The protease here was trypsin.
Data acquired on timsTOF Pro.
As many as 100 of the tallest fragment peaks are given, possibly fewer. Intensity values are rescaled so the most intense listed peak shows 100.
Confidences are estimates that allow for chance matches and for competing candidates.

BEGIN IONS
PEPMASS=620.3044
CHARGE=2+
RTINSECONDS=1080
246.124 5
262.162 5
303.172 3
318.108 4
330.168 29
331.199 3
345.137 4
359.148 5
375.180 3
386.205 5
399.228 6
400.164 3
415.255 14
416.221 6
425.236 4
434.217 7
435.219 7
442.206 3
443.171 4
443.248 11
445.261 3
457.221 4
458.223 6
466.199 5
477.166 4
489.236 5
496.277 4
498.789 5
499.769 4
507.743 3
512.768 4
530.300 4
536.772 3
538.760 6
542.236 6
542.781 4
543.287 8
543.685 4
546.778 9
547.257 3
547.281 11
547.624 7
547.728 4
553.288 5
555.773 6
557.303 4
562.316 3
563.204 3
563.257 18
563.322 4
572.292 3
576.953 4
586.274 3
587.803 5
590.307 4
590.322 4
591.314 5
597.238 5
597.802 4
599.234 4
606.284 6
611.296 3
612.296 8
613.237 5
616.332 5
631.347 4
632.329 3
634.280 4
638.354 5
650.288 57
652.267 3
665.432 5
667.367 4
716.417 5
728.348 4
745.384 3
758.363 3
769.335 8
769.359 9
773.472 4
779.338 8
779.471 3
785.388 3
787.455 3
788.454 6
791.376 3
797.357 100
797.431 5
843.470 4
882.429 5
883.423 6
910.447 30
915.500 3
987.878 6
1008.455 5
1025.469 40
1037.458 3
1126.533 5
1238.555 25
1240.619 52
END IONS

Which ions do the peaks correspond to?
434.217 y(3) +QMR; 563.257 y(4) +E; 650.288 y(5) +S; 797.357 y(6) +F; 910.447 y(7) +L; 1025.469 y(8) +D; 1126.533 y(9) +T; 330.168 b(3) +LTD; 443.248 b(4) +L; 590.322 b(5) +F; 779.338 y(6)-H2O; 1008.455 y(8)-NH3; 425.236 b(4)-H2O; 415.255 a(4); 611.296 parent-H2O^2; 345.137 internal SEQ

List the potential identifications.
{"LTDLFSEQMR": 0.99}

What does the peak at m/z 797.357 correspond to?
The peak at m/z 797.357 is assigned to y(6), which represents the last 6 residues (FSEQMR), charge 1+.